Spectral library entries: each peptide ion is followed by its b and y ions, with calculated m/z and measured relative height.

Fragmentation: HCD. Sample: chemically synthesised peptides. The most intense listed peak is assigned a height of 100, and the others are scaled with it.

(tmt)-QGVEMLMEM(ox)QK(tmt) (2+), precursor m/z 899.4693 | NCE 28
[
    moz 358.229; ab 100; assignment b1
    moz 376.276; ab 73; assignment y1
    moz 415.250; ab 26; assignment b2
    moz 504.334; ab 28; assignment y2
    moz 514.319; ab 68; assignment b3
    moz 643.361; ab 78; assignment b4
    moz 651.370; ab 24; assignment y3
    moz 774.402; ab 55; assignment b5
    moz 780.412; ab 20; assignment y4
    moz 887.486; ab 62; assignment b6
    moz 911.453; ab 38; assignment y5
    moz 1018.526; ab 36; assignment b7
    moz 1024.537; ab 19; assignment y6
    moz 1147.569; ab 31; assignment b8
    moz 1155.577; ab 17; assignment y7
    moz 1284.620; ab 14; assignment y8
    moz 1294.604; ab 7; assignment b9
    moz 1440.710; ab 18; assignment y10
]

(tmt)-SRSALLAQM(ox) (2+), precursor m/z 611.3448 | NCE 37
[
    moz 166.053; ab 42; assignment y1
    moz 294.112; ab 7; assignment y2
    moz 316.190; ab 12; assignment b4^2
    moz 372.732; ab 30; assignment b5^2
    moz 429.274; ab 82; assignment b6^2
    moz 464.793; ab 89; assignment b7^2
    moz 473.303; ab 52; assignment b2
    moz 528.822; ab 100; assignment b8^2
    moz 560.335; ab 5; assignment b3
    moz 631.372; ab 12; assignment b4
    moz 744.457; ab 51; assignment b5
    moz 857.541; ab 74; assignment b6
    moz 928.578; ab 97; assignment b7
    moz 1056.636; ab 21; assignment b8
]

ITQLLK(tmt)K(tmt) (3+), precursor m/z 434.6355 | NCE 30
[
    moz 215.139; ab 10; assignment b2
    moz 343.198; ab 6; assignment b3
    moz 367.270; ab 38; assignment y2^2
    moz 376.276; ab 38; assignment y1
    moz 423.812; ab 78; assignment y3^2
    moz 480.355; ab 100; assignment y4^2
    moz 544.384; ab 89; assignment y5^2
    moz 594.908; ab 61; assignment y6^2
    moz 846.618; ab 1; assignment y3
]

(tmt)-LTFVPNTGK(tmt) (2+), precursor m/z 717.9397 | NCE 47
[
    moz 343.254; ab 68; assignment b1
    moz 376.276; ab 17; assignment y1
    moz 433.297; ab 23; assignment y2
    moz 444.302; ab 100; assignment b2
    moz 534.345; ab 19; assignment y3
    moz 591.370; ab 52; assignment b3
    moz 648.388; ab 10; assignment y4
    moz 690.439; ab 9; assignment b4
    moz 745.441; ab 41; assignment y5
    moz 844.509; ab 2; assignment y6
]

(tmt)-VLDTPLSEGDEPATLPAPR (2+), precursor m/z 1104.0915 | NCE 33
[
    moz 175.119; ab 3; assignment y1
    moz 272.172; ab 8; assignment y2
    moz 329.239; ab 44; assignment b1
    moz 343.209; ab 1; assignment y3
    moz 440.262; ab 22; assignment y4
    moz 442.323; ab 20; assignment b2
    moz 553.346; ab 7; assignment y5
    moz 557.350; ab 100; assignment b3
    moz 654.393; ab 3; assignment y6
    moz 658.397; ab 28; assignment b4
    moz 725.430; ab 1; assignment y7
    moz 755.450; ab 3; assignment b5
    moz 822.483; ab 53; assignment y8
    moz 868.534; ab 10; assignment b6
    moz 951.526; ab 53; assignment y9
    moz 955.566; ab 5; assignment b7
    moz 1066.553; ab 5; assignment y10
    moz 1084.609; ab 6; assignment b8
    moz 1123.574; ab 17; assignment y11
    moz 1141.630; ab 2; assignment b9
    moz 1252.617; ab 5; assignment y12
    moz 1256.657; ab 14; assignment b10
    moz 1339.649; ab 12; assignment y13
    moz 1385.700; ab 12; assignment b11
    moz 1452.733; ab 5; assignment y14
    moz 1549.786; ab 30; assignment y15
    moz 1553.790; ab 1; assignment b13
    moz 1650.833; ab 21; assignment y16
    moz 1654.837; ab 1; assignment b14
    moz 1765.860; ab 7; assignment y17
    moz 1767.921; ab 1; assignment b15
    moz 1878.944; ab 8; assignment y18
]